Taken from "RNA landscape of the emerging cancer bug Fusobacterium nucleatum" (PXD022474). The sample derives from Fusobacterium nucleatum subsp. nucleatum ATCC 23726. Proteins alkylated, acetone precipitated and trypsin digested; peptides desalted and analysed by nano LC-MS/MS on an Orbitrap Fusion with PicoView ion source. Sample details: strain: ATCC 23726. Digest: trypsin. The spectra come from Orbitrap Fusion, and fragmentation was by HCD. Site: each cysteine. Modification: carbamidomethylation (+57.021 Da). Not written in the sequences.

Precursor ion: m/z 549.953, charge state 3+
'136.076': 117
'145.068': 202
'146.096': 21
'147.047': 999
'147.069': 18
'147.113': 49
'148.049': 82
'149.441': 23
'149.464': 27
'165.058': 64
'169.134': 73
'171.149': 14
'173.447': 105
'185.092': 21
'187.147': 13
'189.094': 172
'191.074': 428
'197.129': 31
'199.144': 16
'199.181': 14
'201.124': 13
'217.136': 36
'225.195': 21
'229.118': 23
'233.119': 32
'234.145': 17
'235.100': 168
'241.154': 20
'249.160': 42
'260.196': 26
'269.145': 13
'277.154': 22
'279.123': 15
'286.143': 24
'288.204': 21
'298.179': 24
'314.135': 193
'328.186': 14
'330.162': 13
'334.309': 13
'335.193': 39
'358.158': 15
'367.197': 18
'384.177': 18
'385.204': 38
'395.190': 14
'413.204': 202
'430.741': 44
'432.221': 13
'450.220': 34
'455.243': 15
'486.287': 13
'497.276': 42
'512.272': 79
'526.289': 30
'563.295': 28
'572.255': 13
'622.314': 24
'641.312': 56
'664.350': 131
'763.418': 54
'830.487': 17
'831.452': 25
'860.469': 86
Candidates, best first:
1) (+26)-TGEVVEFPVTLDTSK | 0.90
Mods: an acetaldehyde adduct on the N-terminus | Calculated monoisotopic mass: 1646.8403 Da | Intensity explained: 26% | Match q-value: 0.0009 | Order not shown by the fragments: T1-G2
Annotated peaks: 147.113 -> y1, 185.092 -> b2, 234.145 -> y2, 286.143 -> a3, 314.135 -> b3, 328.186 -> int(EVV), 335.193 -> y3, 395.190 -> b4-H2O, 413.204 -> b4, 430.741 -> y8++, 450.220 -> y4, 512.272 -> b5, 526.289 -> int(PVTLD), 563.295 -> y5, 641.312 -> b6, 664.350 -> y6, 763.418 -> y7, 860.469 -> y8